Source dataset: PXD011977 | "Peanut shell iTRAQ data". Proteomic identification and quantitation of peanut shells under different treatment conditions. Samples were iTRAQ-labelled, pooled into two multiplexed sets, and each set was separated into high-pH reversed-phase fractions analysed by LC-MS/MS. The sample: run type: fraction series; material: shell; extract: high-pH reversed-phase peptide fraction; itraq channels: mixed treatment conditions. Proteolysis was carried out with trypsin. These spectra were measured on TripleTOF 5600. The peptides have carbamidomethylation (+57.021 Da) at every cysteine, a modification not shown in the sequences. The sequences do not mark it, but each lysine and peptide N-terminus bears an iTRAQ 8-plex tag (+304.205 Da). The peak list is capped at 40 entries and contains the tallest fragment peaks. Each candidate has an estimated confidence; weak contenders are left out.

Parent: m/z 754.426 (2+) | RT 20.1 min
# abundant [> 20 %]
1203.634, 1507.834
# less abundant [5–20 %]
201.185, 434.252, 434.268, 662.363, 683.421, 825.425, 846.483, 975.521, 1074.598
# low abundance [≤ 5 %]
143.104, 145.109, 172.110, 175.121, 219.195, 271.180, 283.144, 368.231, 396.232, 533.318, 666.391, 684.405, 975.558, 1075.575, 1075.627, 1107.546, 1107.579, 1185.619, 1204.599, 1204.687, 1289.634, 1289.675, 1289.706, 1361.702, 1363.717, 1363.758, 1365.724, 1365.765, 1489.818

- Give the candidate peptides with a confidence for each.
  EVEYPGQILR
Match probability: 99%

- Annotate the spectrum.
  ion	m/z
y1	175.121
y2-17	271.180
b1	434.252
b2	533.318
b3	662.363
y6-17	666.391
y6	683.421
b4	825.425
y7	846.483
y8	975.521
y9	1074.598
b7	1107.546
b8-17	1203.634
parent	1507.834

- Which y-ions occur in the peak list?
  y1, y6, y7, y8 and y9.

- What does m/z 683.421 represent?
  Peak at m/z 683.421, assigned y6: the last 6 residues (PGQILR), charge 1+.

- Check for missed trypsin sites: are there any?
  None were missed.

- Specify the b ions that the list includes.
  b1, b2, b3, b4 and b7.